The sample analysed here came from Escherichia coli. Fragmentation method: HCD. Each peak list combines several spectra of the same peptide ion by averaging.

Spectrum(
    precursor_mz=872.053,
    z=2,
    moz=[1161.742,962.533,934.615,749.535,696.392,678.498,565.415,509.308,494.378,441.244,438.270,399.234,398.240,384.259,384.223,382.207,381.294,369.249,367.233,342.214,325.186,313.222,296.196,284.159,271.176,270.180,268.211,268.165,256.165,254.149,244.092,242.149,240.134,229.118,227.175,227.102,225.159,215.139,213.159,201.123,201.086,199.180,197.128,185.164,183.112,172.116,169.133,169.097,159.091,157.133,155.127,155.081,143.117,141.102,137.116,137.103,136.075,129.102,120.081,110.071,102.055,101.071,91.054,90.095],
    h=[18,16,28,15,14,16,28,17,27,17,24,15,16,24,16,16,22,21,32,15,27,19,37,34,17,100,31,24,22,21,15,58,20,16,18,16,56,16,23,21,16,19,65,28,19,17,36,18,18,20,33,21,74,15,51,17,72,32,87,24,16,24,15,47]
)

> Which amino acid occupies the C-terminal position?
Lysine [K].

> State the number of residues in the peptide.
The peptide has 19 residues.

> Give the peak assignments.
  155.13 y1
  268.21 y2
  381.29 y3
  494.38 y4
  565.42 y5
  678.50 y6
  749.54 y7
  934.62 y9
  1161.74 y12
  270.18 b3
  137.12 y1-H2O
  143.12 a2
  242.15 int LGA
  256.17 int ALA
  369.25 int ALAL
  384.22 int QALA
  101.07 imm Q

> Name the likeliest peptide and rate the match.
VAVLGAAGGIGQALALLLK[Label:13C(6)15N(2)], firm

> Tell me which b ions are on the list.
b3.

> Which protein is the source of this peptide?
Malate dehydrogenase (mdh, P61889), residues 3 to 21.